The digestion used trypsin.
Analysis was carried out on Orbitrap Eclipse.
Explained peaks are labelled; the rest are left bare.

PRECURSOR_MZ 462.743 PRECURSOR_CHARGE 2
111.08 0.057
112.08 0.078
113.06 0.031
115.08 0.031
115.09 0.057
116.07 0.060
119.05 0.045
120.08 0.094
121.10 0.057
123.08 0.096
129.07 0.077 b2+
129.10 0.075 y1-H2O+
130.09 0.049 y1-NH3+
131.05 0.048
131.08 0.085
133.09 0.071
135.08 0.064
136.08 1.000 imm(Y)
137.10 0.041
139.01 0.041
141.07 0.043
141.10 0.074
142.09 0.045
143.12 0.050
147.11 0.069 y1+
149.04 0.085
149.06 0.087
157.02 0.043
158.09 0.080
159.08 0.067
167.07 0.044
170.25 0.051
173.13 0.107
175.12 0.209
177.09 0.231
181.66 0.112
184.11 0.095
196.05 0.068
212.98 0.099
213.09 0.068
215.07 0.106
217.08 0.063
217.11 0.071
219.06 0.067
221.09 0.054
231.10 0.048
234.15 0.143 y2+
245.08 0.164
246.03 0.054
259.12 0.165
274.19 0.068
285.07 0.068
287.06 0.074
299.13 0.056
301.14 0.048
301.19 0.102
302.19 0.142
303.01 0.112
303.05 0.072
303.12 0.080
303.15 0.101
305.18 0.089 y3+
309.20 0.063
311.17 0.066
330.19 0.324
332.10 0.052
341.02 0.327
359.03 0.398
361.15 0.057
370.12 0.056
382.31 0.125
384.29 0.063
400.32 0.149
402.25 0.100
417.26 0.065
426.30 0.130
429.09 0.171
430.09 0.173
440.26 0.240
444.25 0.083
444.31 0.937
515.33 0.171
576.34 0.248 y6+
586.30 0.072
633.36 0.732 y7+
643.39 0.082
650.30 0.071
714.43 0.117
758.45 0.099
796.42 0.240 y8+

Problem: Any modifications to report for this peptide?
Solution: No, none.

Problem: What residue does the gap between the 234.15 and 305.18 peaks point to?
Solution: The distance between the peaks is 71.03, which fits the residue mass of alanine (A), 71.04.

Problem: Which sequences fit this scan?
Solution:
* GAYGISAASK (0.99)